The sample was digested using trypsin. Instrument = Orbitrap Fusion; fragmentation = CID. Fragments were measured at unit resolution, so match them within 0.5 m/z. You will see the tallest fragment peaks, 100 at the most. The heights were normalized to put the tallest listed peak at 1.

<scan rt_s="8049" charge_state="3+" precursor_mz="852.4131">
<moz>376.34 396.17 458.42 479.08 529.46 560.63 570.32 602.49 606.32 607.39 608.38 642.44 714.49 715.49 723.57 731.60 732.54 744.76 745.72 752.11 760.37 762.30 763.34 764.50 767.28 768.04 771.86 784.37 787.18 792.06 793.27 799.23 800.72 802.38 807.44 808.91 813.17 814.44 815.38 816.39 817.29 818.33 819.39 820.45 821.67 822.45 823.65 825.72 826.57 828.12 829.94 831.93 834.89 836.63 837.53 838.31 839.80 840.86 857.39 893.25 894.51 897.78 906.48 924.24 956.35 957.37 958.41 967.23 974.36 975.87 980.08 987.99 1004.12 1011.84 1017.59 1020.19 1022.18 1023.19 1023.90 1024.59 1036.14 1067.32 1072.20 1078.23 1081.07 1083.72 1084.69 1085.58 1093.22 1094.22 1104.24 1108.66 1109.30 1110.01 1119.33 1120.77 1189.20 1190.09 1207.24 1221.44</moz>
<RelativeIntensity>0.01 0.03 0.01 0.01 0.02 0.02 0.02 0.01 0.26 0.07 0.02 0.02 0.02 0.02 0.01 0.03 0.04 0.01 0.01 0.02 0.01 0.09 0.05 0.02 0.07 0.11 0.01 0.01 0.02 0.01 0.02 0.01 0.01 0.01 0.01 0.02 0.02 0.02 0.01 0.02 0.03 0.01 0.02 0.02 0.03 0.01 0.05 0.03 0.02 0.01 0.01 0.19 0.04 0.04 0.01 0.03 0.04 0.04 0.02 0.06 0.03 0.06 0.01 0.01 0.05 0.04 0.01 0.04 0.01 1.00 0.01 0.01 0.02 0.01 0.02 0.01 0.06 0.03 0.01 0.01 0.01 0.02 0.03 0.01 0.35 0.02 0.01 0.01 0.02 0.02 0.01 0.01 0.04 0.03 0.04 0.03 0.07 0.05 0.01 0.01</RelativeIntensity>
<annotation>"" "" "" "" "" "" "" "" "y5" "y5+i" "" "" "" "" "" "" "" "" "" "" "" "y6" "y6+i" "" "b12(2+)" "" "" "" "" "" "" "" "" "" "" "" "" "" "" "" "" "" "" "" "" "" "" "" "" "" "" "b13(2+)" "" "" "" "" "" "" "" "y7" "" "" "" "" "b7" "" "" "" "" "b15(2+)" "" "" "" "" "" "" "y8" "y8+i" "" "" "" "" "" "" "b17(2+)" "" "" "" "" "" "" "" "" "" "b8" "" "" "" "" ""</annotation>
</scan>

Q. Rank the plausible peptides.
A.
1) [+229.1629]-IADISQVYTQNAEMRPLGC[+57.0215]C[+57.0215]: 99%

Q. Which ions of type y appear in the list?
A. y5, y6, y7 and y8.

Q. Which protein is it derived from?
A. Proteasome subunit alpha type-6 (PSMA6, P60900), residues 118 to 137.